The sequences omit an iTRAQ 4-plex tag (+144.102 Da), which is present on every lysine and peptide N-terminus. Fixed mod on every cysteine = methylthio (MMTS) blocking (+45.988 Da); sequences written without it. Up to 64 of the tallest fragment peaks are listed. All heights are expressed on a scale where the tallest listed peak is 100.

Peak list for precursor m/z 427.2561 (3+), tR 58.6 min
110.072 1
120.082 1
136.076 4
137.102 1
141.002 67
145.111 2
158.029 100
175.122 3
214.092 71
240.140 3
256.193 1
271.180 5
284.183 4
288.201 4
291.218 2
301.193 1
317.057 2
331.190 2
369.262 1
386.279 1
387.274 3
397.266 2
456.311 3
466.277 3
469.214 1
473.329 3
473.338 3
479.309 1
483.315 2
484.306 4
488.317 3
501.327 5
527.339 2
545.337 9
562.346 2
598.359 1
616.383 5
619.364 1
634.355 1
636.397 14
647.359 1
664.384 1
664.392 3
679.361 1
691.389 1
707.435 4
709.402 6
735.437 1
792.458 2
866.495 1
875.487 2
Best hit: RLSYAGTVLR
Probability correct: 99%
Error: -5.1 ppm
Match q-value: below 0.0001
Taxon: Acidithiobacillus ferrooxidans
Neutral mass: 1278.746 Da
Fragment annotation:
110.072 1 ?
120.082 1 ?
136.076 4 Imm-Y
137.102 1 ?
141.002 67 ?
145.111 2 cleaved tag
158.029 100 ?
175.122 3 y_1
214.092 71 ?
240.140 3 ?
256.193 1 ?
271.180 5 y_2-17
284.183 4 ?
288.201 4 y_2
291.218 2 ?
301.193 1 ?
317.057 2 ?
331.190 2 ?
369.262 1 y_3-18
386.279 1 ?
387.274 3 y_3
397.266 2 b_2-17
456.311 3 ?
466.277 3 ?
469.214 1 ?
473.329 3 a_3
473.338 3 ?
479.309 1 ?
483.315 2 b_3-18
484.306 4 b_3-17
488.317 3 y_4
501.327 5 b_3
527.339 2 y_5-18
545.337 9 y_5
562.346 2 ?
598.359 1 y_6-18
616.383 5 y_6
619.364 1 ?
634.355 1 ?
636.397 14 a_4
647.359 1 b_4-17
664.384 1 ?
664.392 3 b_4
679.361 1 ?
691.389 1 ?
707.435 4 a_5
709.402 6 ?
735.437 1 b_5
792.458 2 b_6
866.495 1 ?
875.487 2 b_7-18

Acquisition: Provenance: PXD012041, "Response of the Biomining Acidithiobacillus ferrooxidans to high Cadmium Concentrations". This sample is of Acidithiobacillus ferrooxidans ATCC 53993 origin. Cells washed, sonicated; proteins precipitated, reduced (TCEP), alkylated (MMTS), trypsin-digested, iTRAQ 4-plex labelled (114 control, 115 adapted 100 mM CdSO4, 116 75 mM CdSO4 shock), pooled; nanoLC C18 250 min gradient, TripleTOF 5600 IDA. The protein sample was treated with trypsin for digestion. Which instrument? TripleTOF 5600.